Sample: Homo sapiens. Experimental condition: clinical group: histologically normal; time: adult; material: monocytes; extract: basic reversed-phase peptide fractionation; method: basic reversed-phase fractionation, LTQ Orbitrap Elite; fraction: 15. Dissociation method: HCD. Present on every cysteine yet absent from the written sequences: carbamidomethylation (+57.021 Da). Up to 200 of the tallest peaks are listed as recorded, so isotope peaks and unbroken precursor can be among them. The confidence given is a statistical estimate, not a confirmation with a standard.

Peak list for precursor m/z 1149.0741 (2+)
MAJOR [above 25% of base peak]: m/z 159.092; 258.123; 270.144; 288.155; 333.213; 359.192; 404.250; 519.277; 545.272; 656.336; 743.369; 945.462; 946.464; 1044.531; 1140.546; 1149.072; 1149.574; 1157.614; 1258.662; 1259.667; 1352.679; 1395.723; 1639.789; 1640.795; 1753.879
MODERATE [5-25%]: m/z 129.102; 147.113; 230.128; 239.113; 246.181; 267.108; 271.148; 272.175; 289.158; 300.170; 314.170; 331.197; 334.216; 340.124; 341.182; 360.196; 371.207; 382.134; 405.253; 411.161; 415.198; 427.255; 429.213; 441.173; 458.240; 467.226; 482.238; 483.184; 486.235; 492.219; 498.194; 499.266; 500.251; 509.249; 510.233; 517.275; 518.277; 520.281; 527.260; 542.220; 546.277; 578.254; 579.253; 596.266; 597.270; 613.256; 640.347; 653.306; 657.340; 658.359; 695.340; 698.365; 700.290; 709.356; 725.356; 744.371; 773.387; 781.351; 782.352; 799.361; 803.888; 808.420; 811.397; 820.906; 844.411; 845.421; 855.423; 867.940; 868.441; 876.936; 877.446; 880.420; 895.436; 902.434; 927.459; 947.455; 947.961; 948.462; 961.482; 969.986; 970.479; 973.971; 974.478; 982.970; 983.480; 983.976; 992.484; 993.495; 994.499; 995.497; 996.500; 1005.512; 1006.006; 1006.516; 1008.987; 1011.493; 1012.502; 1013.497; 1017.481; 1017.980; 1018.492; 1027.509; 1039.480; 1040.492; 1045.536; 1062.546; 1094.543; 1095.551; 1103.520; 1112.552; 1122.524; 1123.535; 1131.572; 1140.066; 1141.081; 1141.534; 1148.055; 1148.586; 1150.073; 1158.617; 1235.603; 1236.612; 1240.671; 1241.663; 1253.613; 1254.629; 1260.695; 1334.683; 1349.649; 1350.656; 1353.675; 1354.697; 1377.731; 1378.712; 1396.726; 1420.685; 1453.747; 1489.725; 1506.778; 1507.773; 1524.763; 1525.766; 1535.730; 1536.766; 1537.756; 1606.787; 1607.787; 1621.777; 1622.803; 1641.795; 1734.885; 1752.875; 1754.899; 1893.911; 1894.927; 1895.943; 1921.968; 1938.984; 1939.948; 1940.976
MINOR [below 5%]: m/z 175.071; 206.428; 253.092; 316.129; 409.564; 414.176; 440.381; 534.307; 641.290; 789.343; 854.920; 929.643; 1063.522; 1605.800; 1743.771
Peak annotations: y(1) +K at 147.113 | y(2) +V at 246.181 | y(3) +S at 333.213 | y(4) +A at 404.250 | y(5) +D at 519.277 | y(6) +H at 656.336 | y(7) +S at 743.369 | y(8) +T at 844.411 | y(9) +T at 945.462 | y(10) +V at 1044.531 | y(11) +L at 1157.614 | y(12) +T at 1258.662 | y(13) +H at 1395.723 | y(13)^2 at 698.365 | y(14) +E at 1524.763 | y(15) +D at 1639.789 | y(16) +L at 1752.875 | y(16)^2 at 876.936 | y(17)^2 +W at 969.986 | b(2) +SS at 175.071 | b(3) +L at 288.155 | b(4) +A at 359.192 | b(5) +W at 545.272 | b(6) +L at 658.359 | b(7) +D at 773.387 | b(9) +EH at 1039.480 | b(11) +TL at 1253.613 | b(12) +V at 1352.679 | b(17) at 1893.911 | b(17)^2 at 947.455 | b(18)^2 +A at 982.970 | y(1)-H2O at 129.102 | y(7)-H2O at 725.356 | y(9)-H2O at 927.459 | y(10)-NH3 at 1027.509 | y(15)-H2O at 1621.777 | y(15)-H2O^2 at 811.397 | y(16)-H2O^2 at 867.940 | b(3)-H2O at 270.144 | b(4)-H2O at 341.182 | b(5)-H2O at 527.260 | b(6)-H2O at 640.347 | b(10)-H2O at 1122.524 | b(11)-H2O at 1235.603 | b(12)-H2O at 1334.683 | b(14)-H2O at 1536.766 | b(18)-H2O^2 at 973.971 | b(19)-H2O^2 at 1017.481 | a(4) at 331.197 | a(5) at 517.275 | a(9) at 1011.493 | precursor-H2O^2 at 1140.066 | precursor^2 at 1149.072 | internal AW-CO at 230.128 | internal HT at 239.113 | internal HD at 253.092 | internal AW at 258.123 | internal EH at 267.108 | internal WL-CO at 272.175 | internal WL at 300.170 | internal SHD at 340.124 | internal LAW at 371.207 | internal DEH at 382.134 | internal SHDA at 411.161 | internal WLD at 415.198 | internal TSHD at 441.173 | internal SLAW at 458.240 | internal DEHT at 483.184 | internal AWLD at 486.235 | imm(W) at 159.092 | b(3)-H2O isotope at 271.148 | b(3) isotope at 289.158 | y(3) isotope at 334.216 | b(4) isotope at 360.196 | y(4) isotope at 405.253 | a(5) isotope at 518.277 | y(5) isotope at 520.281 | b(5) isotope at 546.277 | y(6) isotope at 657.340 | y(7) isotope at 744.371 | y(8) isotope at 845.421 | y(16)-H2O^2 isotope at 868.441 | y(9) isotope at 946.464 | b(17)^2 isotope at 947.961 | b(17)^2 2nd isotope at 948.462 | y(17)^2 isotope at 970.479 | b(18)-H2O^2 isotope at 974.478 | b(18)^2 isotope at 983.480 | b(18)^2 2nd isotope at 983.976 | a(9) isotope at 1012.502 | b(19)-H2O^2 isotope at 1017.980 | b(9) isotope at 1040.492 | y(10) isotope at 1045.536 | b(10)-H2O isotope at 1123.535 | precursor^2 isotope at 1149.574 | precursor^2 2nd isotope at 1150.073 | y(11) isotope at 1158.617 | b(11)-H2O isotope at 1236.612 | y(12) isotope at 1259.667 | b(12) isotope at 1353.675 | y(13) isotope at 1396.726 | y(14) isotope at 1525.766 | y(15) isotope at 1640.795 | y(15) 2nd isotope at 1641.795 | y(16) isotope at 1753.879 | b(17) isotope at 1894.927 | b(17) 2nd isotope at 1895.943
Peptide: SSLAWLDEHTLVTTSHDASVK (prob. 99%)
Modified residues: none | Error: +0.0 ppm | Share of listed intensity explained: 74% | From protein: WD repeat-containing protein 1 (WDR1, O75083) | Residues: 580-600 | Taxon: Homo sapiens | Neutral mass: 2296.134 Da | Stretches of unproven order: none